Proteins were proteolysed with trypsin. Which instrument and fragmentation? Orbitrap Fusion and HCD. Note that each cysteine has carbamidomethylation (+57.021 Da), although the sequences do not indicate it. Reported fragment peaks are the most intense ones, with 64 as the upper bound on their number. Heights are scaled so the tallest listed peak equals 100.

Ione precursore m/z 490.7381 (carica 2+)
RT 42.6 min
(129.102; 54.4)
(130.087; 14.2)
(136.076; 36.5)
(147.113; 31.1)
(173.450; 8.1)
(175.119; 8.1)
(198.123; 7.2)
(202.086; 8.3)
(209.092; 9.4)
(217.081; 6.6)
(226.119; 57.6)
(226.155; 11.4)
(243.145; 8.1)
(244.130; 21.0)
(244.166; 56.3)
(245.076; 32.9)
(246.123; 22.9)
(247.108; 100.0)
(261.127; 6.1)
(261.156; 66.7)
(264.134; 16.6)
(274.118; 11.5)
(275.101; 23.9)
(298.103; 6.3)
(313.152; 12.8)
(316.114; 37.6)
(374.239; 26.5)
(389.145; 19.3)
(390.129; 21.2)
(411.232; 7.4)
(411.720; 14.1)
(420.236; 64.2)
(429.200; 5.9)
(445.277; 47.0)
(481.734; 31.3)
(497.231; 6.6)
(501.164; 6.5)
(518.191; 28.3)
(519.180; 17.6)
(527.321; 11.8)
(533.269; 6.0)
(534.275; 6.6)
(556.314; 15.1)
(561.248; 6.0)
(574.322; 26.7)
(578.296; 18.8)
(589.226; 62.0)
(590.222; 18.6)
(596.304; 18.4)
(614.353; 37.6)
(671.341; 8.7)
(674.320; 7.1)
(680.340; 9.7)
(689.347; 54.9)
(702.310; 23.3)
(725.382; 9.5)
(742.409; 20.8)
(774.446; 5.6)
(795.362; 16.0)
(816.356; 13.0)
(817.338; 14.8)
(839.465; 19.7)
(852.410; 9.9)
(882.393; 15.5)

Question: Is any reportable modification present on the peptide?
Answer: No reportable modification.

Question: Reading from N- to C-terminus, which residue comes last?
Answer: K, lysine.

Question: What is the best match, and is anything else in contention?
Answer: QYDEALNK
Match confidence: 99%
Competing matches: none in contention

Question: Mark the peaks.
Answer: y1-H2O at 129.102 | y1-NH3 at 130.087 | immonium Y at 136.076 | y1 at 147.113 | int(DE-CO) at 217.081 | y2-H2O at 243.145 | y2-NH3 at 244.130 | int(DE) at 245.076 | y2 at 261.156 | a2 at 264.134 | b2-H2O at 274.118 | b2-NH3 at 275.101 | int(DEA-H2O) at 298.103 | int(DEA) at 316.114 | y3 at 374.239 | b3-H2O at 389.145 | b3-NH3 at 390.129 | int(DEAL) at 429.200 | y4 at 445.277 | p-H2O^2 at 481.734 | b4-H2O at 518.191 | y5-H2O at 556.314 | y5 at 574.322 | b5-H2O at 589.226 | y6-H2O at 671.341 | y6 at 689.347 | b6-H2O at 702.310 | b7-H2O at 816.356 | b7-NH3 at 817.338 | y7 at 852.410
Further peaks fit a co-eluting peptide: AAPQSPSVPK, 2+, precursor 491.27. Ions: y2 at 244.166 | y5 at 527.321 | y6 at 614.353 | y7 at 742.409 | y8 at 839.465